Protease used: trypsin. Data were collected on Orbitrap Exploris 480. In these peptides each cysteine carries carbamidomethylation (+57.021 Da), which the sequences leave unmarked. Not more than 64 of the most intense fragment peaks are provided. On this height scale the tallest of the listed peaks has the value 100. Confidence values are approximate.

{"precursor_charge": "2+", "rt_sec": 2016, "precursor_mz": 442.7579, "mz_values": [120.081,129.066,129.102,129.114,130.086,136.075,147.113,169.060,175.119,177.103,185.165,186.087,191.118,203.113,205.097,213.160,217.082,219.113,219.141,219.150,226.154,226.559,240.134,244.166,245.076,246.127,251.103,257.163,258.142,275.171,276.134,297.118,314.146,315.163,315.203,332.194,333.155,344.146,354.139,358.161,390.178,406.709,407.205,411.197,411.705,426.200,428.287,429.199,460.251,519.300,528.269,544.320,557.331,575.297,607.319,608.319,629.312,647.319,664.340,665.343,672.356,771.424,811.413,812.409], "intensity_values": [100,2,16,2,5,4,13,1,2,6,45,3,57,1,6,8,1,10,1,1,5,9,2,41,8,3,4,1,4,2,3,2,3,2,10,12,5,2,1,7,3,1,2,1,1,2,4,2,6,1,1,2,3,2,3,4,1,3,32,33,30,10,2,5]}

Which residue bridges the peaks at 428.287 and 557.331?
A difference of 129.044 is observed; it matches glutamate (E), residue mass 129.043.

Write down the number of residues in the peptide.
The peptide has 8 residues.

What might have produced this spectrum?
1. LVDEIAPK - high, 99%

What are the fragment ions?
| m/z | ion |
|---|---|
| 147.11 | y1 +K |
| 244.17 | y2 +P |
| 315.20 | y3 +A |
| 428.29 | y4 +I |
| 557.33 | y5 +E |
| 672.36 | y6 +D |
| 771.42 | y7 +V |
| 213.16 | b2 +LV |
| 129.10 | y1-H2O |
| 130.09 | y1-NH3 |
| 226.15 | y2-H2O |
| 185.17 | a2 |
| 344.15 | internal VDE |
| 358.16 | internal DEI |
| 429.20 | internal DEIA |